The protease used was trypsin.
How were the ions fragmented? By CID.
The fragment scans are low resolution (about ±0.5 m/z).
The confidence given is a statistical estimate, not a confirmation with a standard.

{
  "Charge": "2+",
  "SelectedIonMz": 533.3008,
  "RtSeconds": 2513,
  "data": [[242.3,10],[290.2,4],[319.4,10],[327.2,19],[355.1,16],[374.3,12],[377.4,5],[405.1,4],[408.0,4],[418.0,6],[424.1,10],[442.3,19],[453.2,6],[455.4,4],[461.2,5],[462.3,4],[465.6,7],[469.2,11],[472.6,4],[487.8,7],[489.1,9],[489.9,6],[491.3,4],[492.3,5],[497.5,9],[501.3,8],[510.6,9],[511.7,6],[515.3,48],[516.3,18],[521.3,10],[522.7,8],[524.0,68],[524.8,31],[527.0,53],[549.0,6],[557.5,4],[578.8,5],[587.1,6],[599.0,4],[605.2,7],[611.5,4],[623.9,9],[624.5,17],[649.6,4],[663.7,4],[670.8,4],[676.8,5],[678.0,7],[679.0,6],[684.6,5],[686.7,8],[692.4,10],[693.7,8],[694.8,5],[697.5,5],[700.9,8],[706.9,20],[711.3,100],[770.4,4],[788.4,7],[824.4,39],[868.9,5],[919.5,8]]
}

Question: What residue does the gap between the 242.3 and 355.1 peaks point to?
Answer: A difference of 112.8 is observed; it matches leucine or isoleucine (L/I), residue mass 113.1.

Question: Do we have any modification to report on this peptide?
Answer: The answer is no.

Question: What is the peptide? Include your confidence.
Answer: AGLISYSNIK 99%

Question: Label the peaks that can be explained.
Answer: 374.3 [y3 +NIK], 461.2 [y4 +S], 624.5 [y5 +Y], 711.3 [y6 +S], 824.4 [y7 +I], 469.2 [y8(2+) +L], 242.3 [b3 +AGL], 355.1 [b4 +I], 442.3 [b5 +S], 605.2 [b6 +Y], 692.4 [b7 +S], 788.4 [b8-H2O], 327.2 [a4], 524.0 [p-H2O(2+)]

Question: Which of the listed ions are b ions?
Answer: b3, b4, b5, b6 and b7.

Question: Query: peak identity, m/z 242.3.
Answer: The m/z 242.3 peak is b3, meaning the first 3 residues (AGL), charge 1+.